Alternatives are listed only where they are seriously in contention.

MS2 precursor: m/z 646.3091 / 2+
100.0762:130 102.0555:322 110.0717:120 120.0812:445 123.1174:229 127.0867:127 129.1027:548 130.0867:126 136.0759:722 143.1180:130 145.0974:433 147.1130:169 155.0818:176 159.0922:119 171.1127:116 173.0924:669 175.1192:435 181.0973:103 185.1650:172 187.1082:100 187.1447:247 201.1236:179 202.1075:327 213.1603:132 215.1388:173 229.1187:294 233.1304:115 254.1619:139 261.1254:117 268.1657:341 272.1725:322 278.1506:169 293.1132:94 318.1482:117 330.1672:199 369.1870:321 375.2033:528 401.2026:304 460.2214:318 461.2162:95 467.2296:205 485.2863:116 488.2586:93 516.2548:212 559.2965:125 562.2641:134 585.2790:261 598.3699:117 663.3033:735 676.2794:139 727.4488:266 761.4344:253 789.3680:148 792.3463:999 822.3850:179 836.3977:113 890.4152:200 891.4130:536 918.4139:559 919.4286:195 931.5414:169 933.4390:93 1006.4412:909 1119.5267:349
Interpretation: ATLDVEGNWMR
Probability: 0.99
Close rivals: none
Molecular formula: C55H86N16O18S | Theoretical neutral mass: 1290.6027 Da | Precursor mass error: +0.8 ppm | Bonds covered: 6 of 10 | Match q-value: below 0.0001 | Protein: Voltage dependent anion channel (VDAC, D8LG27) | Protein positions: 165-175 | Organism: Ectocarpus siliculosus | Measured neutral mass: 1290.604 Da | Residues the ladder does not order: A1-T2, G7-M10
Annotation: 792.3463 [y6]; 1006.4412 [y8]; 663.3033 [y5]; 173.0924 [b2]; 891.4130 [y7]; 175.1192 [y1]; 145.0974 [a2]; 1119.5267 [y9]; 268.1657 [b3-H2O]; 102.0555 [immonium E]; 401.2026 [b4]; 330.1672 [internal TLD]; 155.0818 [b2-H2O]; 159.0922 [immonium W]

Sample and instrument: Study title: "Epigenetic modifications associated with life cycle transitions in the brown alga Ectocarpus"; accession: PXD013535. Species of origin: Ectocarpus siliculosus. Sample details: strain: Ec32; material: histones from isolated nuclei; extract: acid-extracted histones, SDS-PAGE gel band, protease digest. Proteins were cut into peptides with trypsin. The mass spectrometer used was Q Exactive HF-X, with HCD as the fragmentation method.